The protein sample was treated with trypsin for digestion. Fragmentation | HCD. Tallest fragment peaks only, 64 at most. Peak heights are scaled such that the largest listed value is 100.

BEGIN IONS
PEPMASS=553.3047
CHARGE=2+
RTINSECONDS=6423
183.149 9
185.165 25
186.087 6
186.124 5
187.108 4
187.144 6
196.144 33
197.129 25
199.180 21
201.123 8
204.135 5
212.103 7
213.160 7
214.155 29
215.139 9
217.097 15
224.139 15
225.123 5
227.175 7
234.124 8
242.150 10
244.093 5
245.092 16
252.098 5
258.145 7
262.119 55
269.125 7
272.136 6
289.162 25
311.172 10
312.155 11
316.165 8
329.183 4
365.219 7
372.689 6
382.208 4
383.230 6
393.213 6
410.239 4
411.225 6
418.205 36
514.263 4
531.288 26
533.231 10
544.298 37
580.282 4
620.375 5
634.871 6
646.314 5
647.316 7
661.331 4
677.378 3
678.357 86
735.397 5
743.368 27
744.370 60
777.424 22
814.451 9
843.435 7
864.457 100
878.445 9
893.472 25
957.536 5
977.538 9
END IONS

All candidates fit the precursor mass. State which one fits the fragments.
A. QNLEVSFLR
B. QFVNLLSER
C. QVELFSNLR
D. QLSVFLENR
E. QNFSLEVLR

D.

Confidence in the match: 99%
Peak labels:
* 289.162 = y2
* 418.205 = y3
* 531.288 = y4
* 678.357 = y5
* 777.424 = y6
* 864.457 = y7
* 977.538 = y8
* 242.150 = b2
* 329.183 = b3
* 272.136 = y2-NH3
* 514.263 = y4-NH3
* 661.331 = y5-NH3
* 224.139 = b2-H2O
* 225.123 = b2-NH3
* 311.172 = b3-H2O
* 312.155 = b3-NH3
* 410.239 = b4-H2O
* 411.225 = b4-NH3
* 214.155 = a2
* 544.298 = parent-H2O^2+
* 187.108 = internal-SV
* 201.123 = internal-LS
* 244.093 = internal-EN